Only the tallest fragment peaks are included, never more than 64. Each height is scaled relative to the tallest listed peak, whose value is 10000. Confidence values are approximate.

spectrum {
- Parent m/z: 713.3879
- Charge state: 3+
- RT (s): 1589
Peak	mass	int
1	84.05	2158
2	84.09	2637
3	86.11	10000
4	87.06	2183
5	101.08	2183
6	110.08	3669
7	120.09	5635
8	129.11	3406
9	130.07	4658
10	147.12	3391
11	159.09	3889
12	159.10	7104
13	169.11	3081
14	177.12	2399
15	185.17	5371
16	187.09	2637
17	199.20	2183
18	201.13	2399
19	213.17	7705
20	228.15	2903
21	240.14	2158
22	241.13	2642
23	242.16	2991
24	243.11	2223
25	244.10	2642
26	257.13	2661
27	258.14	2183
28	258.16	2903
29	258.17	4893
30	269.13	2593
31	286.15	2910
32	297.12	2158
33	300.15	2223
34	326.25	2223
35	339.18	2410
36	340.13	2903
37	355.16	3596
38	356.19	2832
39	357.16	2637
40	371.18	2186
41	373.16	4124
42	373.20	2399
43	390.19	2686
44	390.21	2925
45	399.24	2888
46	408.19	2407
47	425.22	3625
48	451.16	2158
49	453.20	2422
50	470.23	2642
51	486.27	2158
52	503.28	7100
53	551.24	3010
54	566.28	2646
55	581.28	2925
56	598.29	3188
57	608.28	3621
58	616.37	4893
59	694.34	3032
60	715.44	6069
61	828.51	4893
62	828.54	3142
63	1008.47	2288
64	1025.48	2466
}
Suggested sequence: LQQNNIQGEWVLVLLNEK [good, 90%]
Modified residues: none | Theoretical neutral mass: 2137.1532 Da | Share of listed intensity explained: 29% | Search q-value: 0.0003
What each peak is: 390.19 is y3; 503.28 is y4; 616.37 is y5; 715.44 is y6; 828.51 is y7; 598.29 is b5; 1025.48 is b9; 258.14 is y2-H2O; 373.16 is y3-NH3; 187.09 is y3-NH3++; 486.27 is y4-NH3; 581.28 is b5-NH3; 694.34 is b6-NH3; 1008.47 is b9-NH3; 356.19 is internal NIQ; 399.24 is internal WVL; 470.23 is internal QNNI; 159.09 is immonium W

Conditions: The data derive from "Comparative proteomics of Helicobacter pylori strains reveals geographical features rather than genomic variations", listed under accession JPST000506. The sample: organism: Helicobacter pylori. The peptides come from proteins digested with trypsin.